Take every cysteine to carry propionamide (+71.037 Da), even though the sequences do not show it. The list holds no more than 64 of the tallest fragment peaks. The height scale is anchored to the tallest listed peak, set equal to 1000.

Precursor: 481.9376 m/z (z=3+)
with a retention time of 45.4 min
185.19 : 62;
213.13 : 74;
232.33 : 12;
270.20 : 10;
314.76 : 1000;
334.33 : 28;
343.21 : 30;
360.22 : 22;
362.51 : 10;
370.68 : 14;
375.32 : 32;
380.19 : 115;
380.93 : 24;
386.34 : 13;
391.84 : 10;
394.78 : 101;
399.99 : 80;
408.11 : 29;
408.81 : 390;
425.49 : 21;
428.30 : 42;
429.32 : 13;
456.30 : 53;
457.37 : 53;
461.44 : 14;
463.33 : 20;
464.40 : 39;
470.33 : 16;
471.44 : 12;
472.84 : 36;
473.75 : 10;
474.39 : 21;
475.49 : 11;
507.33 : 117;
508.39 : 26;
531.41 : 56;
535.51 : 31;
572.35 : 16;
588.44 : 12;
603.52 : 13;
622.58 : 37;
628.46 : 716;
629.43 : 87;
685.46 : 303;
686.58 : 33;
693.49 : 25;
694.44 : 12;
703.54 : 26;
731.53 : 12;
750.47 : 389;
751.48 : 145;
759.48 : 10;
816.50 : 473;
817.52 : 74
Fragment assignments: 314.76 (y6++), 343.21 (b6++), 375.32 (y3), 380.19 (y7++), 408.81 (b7++), 456.30 (y4-H2O), 474.39 (y4), 531.41 (y5), 628.46 (y6), 629.43 (y6 M+1), 685.46 (b6), 686.58 (b6 M+1), 759.48 (y7), 816.50 (b7), 817.52 (b7 M+1)
Best hit: NKDITLMPGVSIR - near certain
Calculated monoisotopic mass: 1442.7915 Da; Mass error: -0.4 ppm; Bond coverage: 5 of 12; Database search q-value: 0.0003; Observed mass: 1442.791 Da; Order not shown by the fragments: N1-L6, S11-R13

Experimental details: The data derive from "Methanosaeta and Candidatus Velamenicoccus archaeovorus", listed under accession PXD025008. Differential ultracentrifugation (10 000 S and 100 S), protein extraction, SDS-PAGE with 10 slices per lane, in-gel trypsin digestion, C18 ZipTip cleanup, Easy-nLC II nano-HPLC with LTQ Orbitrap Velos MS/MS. Recorded for this sample: run type: fraction series; organism: Methanosaeta and Candidatus Velamenicoccus archaeovorus (enrichment culture); material: cells; medium: methanogenic medium with limonene as carbon source; fraction: gel slice 02. Proteins were digested with trypsin. Fragmentation was carried out by CID, with LTQ Orbitrap Velos as the instrument. Fragment tolerance: 0.5 m/z.